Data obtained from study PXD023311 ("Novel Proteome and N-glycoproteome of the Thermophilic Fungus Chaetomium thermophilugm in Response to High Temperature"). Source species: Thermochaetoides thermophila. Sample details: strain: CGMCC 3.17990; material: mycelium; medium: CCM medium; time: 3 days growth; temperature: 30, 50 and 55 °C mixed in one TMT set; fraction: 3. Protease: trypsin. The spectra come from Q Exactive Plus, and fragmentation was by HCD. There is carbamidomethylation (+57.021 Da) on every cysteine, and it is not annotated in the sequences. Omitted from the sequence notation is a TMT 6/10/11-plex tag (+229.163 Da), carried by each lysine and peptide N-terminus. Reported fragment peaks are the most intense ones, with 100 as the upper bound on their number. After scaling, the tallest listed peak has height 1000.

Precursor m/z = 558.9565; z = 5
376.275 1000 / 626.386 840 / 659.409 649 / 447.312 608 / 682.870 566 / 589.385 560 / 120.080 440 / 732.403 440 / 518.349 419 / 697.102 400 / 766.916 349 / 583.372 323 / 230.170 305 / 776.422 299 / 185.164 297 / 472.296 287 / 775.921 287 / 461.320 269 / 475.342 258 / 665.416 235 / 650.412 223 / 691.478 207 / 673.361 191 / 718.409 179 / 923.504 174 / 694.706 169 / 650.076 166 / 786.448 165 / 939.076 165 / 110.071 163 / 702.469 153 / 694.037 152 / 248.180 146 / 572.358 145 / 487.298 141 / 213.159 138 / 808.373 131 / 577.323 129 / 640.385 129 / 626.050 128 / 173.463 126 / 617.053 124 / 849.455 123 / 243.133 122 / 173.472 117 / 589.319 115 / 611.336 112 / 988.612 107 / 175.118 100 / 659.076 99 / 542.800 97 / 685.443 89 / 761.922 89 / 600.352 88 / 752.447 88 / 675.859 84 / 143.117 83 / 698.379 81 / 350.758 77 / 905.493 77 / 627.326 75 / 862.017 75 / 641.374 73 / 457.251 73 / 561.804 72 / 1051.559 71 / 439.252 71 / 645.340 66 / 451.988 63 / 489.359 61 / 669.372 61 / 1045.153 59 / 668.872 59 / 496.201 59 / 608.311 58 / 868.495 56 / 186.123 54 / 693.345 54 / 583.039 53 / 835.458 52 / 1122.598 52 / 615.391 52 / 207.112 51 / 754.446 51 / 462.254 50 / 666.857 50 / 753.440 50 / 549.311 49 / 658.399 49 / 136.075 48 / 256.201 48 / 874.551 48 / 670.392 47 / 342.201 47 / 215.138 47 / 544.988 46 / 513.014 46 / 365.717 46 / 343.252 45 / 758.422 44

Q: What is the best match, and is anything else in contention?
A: KIPVQKPGPDEVLINVK (near certain)

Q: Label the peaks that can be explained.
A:
whole tag 230.17
internal-EVL 342.20
b2(2+) 350.76
y1 376.28
b6(3+) 461.32
y2 475.34
internal-PGPDE 496.20
y3-NH3 572.36
b10(3+) 583.37
y3 589.39
b11(3+) 626.39
b12(3+) 659.41
y4-NH3 685.44
b6(2+) 691.48
b13(3+) 697.10
y4 702.47
b10(2+) 874.55
b11(2+) 939.08
b12(2+) 988.61
b13(2+) 1045.15

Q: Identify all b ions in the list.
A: b2, b6, b10, b11, b12 and b13.